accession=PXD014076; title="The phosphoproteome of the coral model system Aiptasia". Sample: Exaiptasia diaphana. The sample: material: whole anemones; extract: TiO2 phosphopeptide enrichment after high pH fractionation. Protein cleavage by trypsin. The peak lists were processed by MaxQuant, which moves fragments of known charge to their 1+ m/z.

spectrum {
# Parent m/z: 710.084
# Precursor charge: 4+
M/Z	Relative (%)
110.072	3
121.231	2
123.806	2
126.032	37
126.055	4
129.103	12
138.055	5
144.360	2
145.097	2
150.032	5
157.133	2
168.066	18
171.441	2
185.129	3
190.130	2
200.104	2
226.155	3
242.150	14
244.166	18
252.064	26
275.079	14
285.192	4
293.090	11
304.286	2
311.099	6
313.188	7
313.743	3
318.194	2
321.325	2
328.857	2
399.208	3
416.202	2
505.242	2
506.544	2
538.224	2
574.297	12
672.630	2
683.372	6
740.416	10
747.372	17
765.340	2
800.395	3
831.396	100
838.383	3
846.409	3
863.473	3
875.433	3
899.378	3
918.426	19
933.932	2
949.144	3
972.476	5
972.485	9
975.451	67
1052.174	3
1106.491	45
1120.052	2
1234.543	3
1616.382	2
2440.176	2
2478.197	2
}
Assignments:
m/z 244.166: y(2) +PK
m/z 505.242: y(4) +M[Oxidation]N
m/z 747.372: y(6) +LE
m/z 875.433: y(7) +Q
m/z 972.485: y(8) +P
m/z 800.395: b(7)
m/z 129.103: y(1)-H2O
m/z 226.155: y(2)-H2O
m/z 683.372: y(6)-CH4SO
Call: INNTDKNNN[Deamidated]GKPNPNDNPQLEM[Oxidation]NPK
Estimated confidence: 50%
Competing matches: INNTDKNNNGKPNPN[Deamidated]DNPQLEM[Oxidation]NPK (10%); INNTDKNN[Deamidated]NGKPNPNDNPQLEM[Oxidation]NPK (10%); INNTDKNNNGKPN[Deamidated]PNDNPQLEM[Oxidation]NPK (5%)
Measured neutral mass: 2836.307 Da